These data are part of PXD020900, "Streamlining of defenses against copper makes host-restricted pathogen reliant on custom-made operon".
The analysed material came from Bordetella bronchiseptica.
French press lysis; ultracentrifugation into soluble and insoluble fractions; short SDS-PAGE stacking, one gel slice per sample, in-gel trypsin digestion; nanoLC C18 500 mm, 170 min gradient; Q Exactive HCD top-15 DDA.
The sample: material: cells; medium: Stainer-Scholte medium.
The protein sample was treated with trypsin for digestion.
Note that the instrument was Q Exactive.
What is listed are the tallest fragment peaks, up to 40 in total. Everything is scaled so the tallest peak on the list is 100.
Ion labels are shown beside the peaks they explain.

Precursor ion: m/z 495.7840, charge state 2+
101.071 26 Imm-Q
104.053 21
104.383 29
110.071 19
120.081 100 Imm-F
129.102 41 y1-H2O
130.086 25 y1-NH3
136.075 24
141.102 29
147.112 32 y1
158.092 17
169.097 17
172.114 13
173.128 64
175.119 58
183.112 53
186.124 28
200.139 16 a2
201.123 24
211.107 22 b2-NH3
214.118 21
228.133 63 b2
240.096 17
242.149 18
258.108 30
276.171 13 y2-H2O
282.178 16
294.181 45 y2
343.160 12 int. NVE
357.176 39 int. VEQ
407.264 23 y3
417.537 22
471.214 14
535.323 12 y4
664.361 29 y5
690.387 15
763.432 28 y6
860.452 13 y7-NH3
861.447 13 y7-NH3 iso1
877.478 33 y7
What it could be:
* INVEQIFK: 0.99
PTMs: none
Chemical formula: C46H75N11O13
Intensity explained: 52%
Backbone bonds with an ion: 7 of 7
Protein: site-specific DNA-methyltransferase (adenine-specific) (BB0912, A0A0H3LJK0)
Protein positions: 595-602
Order taken from the database: none